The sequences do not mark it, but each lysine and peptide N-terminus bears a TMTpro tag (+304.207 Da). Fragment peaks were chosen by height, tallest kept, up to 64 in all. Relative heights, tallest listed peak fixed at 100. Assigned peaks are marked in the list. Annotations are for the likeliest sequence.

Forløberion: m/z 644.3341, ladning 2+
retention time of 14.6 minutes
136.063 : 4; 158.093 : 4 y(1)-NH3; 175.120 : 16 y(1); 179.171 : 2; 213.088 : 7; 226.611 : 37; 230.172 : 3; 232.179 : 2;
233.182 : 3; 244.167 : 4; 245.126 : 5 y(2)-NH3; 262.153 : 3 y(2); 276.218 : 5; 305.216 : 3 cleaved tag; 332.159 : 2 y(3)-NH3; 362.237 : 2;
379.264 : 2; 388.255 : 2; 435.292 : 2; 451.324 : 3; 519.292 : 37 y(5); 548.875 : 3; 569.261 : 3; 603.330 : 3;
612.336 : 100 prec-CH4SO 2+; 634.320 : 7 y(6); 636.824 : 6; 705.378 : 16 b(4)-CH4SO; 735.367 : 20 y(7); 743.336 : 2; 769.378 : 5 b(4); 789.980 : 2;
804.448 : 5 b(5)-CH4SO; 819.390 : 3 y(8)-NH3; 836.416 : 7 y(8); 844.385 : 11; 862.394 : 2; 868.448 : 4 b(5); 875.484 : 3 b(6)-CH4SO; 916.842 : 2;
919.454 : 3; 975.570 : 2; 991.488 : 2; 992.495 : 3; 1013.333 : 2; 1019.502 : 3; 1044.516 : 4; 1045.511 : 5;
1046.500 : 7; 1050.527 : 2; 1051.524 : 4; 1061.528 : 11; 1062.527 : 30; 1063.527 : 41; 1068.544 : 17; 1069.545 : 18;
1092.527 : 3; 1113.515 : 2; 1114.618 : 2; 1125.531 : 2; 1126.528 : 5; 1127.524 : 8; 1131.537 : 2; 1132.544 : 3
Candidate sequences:
1) M[Oxidation]TTDVASSR 0.99
Elemental formula: C45[13C]7H91N13[15N]2O20S | Calculated monoisotopic mass: 1286.6461 Da | Mass error: +5.9 ppm | Explained intensity: 45% | Backbone bonds with an ion: 7 of 8 | Protein match: Liprin-alpha-2 (Ppfia2, Q8BSS9) | Taxon: Mus musculus | Measured neutral mass: 1286.654 Da | Residues the ladder does not order: A6-S7

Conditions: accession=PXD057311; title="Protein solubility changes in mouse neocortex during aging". Sample source (organism): Mus musculus. Recorded for this sample: run type: fraction series; material: neocortex; fraction: basic pH fraction 54. Cleavage enzyme: trypsin. Fragmentation: HCD; instrument: Orbitrap Exploris 480.